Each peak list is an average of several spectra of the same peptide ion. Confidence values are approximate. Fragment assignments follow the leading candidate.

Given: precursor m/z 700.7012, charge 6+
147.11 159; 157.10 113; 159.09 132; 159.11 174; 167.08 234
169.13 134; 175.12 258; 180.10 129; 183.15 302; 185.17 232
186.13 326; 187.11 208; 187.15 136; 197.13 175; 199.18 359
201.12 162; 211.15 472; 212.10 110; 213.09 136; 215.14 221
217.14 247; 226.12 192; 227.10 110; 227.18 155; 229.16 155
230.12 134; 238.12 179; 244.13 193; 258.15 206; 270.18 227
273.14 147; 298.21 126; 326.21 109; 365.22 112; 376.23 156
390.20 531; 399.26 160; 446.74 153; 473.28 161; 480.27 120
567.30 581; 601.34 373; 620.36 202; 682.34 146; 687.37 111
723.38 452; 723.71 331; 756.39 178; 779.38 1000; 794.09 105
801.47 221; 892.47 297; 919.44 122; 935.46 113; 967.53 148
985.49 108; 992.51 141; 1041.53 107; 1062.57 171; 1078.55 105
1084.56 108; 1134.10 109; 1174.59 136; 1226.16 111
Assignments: 175.12 = y1, 480.27 = y4, 567.30 = y5, 682.34 = y6, 779.38 = y7, 390.20 = y7++, 892.47 = y8, 446.74 = y8++, 186.13 = b2, 723.71 = b19+++, 258.15 = SVA internal, 270.18 = VAV internal, 298.21 = LAI internal
Possible peptides:
  GKLAIVIDDFGYRPHNEN[+0.9840]QVLAMPSAISVAVLPDSPHAR - speculative
  GKLAIVIDDFGYRPHN[+0.9840]ENQVLAMPSAISVAVLPDSPHAR - speculative
The fragments leave the site open.

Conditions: The sample derives from Escherichia coli. Fragmentation: HCD.